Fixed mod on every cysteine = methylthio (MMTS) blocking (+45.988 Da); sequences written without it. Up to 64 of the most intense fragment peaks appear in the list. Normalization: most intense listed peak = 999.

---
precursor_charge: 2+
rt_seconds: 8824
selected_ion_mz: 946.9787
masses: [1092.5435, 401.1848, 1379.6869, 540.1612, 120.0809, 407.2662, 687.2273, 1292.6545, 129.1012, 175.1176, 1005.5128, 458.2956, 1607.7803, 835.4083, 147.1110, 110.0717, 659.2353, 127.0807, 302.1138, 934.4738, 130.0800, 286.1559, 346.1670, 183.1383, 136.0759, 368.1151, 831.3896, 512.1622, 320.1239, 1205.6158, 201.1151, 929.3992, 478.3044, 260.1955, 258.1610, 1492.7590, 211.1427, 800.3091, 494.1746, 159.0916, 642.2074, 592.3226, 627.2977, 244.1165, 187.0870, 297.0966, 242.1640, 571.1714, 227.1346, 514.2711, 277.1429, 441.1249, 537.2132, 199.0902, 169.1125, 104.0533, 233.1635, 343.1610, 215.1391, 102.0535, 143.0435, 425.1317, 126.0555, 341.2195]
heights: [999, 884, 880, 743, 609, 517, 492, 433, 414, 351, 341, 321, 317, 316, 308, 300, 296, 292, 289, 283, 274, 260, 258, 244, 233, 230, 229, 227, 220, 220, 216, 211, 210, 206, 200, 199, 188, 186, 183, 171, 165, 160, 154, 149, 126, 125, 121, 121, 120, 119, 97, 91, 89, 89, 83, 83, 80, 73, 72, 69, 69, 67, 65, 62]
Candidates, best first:
1. VWDISSISAVNEVFGNR, 0.99
Cleavages seen: 11 of 16; Neutral mass: 1891.943 Da; Residues the ladder does not order: V1-W2, N11-E12, V13-N16
What each peak is: 1092.54 is y10+; 401.18 is b3+; 1379.69 is y13+; 120.08 is imm(F); 1292.65 is y12+; 175.12 is y1+; 1005.51 is y9+; 1607.78 is y15+; 835.41 is y7+; 302.11 is WD internal; 934.47 is y8+; 286.16 is b2+; 1205.62 is y11+; 258.16 is a2+; 1492.76 is y14+; 159.09 is imm(W); 592.32 is y5+; 514.27 is b4+; 343.16 is VNE internal; 102.05 is imm(E)

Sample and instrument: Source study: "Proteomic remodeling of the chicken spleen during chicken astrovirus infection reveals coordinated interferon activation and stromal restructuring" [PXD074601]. The sample is from Gallus gallus. Experimental condition: strain: specific-pathogen-free White Leghorn; material: spleen; time: 4 days post-infection. Proteolytic enzyme: trypsin. Mass spectrometer: Q Exactive.